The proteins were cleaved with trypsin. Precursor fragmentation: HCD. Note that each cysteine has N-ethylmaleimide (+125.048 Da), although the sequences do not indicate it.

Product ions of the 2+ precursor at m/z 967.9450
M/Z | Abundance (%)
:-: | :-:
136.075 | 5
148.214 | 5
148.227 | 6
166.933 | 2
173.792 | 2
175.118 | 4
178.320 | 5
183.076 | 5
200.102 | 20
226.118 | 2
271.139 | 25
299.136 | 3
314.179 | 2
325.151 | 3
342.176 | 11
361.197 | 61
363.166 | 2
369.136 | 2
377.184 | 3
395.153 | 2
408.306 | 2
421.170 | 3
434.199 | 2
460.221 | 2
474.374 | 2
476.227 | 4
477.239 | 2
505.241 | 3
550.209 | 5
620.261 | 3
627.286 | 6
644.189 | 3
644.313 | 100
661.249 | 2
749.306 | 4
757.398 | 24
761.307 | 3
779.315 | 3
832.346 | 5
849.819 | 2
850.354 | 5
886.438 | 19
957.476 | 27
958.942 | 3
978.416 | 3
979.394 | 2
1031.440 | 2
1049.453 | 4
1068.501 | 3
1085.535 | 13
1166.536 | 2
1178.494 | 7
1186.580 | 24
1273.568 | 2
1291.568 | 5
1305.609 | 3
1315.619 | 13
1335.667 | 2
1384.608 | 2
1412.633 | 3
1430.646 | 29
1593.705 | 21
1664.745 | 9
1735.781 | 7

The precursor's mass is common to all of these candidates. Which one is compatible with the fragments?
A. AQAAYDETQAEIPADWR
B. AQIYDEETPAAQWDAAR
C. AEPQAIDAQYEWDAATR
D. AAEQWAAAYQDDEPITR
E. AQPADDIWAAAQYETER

It is A, AQAAYDETQAEIPADWR. Per candidate, the matched b and y ions number 25 for A, 3 for B, 1 for C, 1 for D and 3 for E.

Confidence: 0.99
Peak assignments: y5 at 644.313 | y2 at 361.197 | y12 at 1430.646 | y8 at 957.476 | b3 at 271.139 | y10 at 1186.580 | y6 at 757.398 | y13 at 1593.705 | b2 at 200.102 | y7 at 886.438 | y9 at 1085.535 | y11 at 1315.619 | b4 at 342.176 | y14 at 1664.745 | b11 at 1178.494 | y15 at 1735.781 | y5-NH3 at 627.286 | b8 at 850.354 | b8-H2O at 832.346 | imm(Y) at 136.075 | b2-NH3 at 183.076 | b12 at 1291.568 | y1 at 175.118 | b10 at 1049.453 | y3 at 476.227 | b7 at 749.306 | b4-NH3 at 325.151 | b9 at 978.416 | internal-AAYD at 421.170 | y9-NH3 at 1068.501 | b6 at 620.261 | parent-H2O++ at 958.942 | b5 at 505.241 | y12-H2O at 1412.633 | b12-H2O at 1273.568 | b10-H2O at 1031.440 | internal-QAAY at 434.199 | a4 at 314.179